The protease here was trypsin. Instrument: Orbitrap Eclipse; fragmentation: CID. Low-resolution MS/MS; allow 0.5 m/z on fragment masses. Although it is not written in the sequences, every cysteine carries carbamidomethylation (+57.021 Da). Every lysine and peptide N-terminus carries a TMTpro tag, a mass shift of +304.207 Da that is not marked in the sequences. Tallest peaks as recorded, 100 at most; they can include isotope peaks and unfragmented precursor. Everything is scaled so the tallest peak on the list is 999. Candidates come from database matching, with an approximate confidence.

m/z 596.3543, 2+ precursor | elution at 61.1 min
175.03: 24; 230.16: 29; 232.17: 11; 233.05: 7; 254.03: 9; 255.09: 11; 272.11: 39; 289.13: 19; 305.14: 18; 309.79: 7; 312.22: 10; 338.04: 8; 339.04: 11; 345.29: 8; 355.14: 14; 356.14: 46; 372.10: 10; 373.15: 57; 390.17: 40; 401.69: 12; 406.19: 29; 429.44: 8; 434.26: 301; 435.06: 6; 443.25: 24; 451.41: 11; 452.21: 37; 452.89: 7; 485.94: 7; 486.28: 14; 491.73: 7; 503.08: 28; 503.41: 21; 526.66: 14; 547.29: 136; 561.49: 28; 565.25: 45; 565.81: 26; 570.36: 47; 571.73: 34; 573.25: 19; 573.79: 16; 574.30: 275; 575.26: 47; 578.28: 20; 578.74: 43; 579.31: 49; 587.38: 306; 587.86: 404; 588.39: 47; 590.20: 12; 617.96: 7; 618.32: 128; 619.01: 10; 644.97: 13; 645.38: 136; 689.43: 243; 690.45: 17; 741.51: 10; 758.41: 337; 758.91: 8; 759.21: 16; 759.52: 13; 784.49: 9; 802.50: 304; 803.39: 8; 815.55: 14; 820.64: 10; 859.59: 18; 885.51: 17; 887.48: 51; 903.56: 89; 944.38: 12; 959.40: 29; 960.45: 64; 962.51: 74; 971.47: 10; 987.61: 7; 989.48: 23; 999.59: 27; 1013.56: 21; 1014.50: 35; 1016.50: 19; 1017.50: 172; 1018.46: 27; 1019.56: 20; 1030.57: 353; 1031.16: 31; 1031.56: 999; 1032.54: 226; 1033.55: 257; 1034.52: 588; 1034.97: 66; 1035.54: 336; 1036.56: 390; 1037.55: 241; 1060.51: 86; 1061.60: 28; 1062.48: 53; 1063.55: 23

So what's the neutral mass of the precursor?
Mass (neutral) 1190.694 Da, computed as (m/z − 1.00728) × 2.

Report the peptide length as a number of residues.
A total of 8 residues.

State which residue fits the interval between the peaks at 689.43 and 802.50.
For a gap of 113.07, the match is leucine or isoleucine (L/I), with residue mass 113.08.

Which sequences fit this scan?
ELAALTNR
Estimated probability: 0.99

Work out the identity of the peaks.
- y7, 758.41
- precursor-H2O^2+, 587.38
- b5, 802.50
- b1, 434.26
- y5, 574.30
- b4, 689.43
- b7, 1017.50
- y6, 645.38
- b2, 547.29
- b3, 618.32
- b6, 903.56
- y3-NH3, 373.15
- y5 M+1, 575.26
- y3, 390.17
- y2-NH3, 272.11
- a1, 406.19
- b7-H2O, 999.59
- b7 M+1, 1018.46
- y1, 175.03
- y4, 503.41
- b4 M+1, 690.45
- b5 M+1, 803.39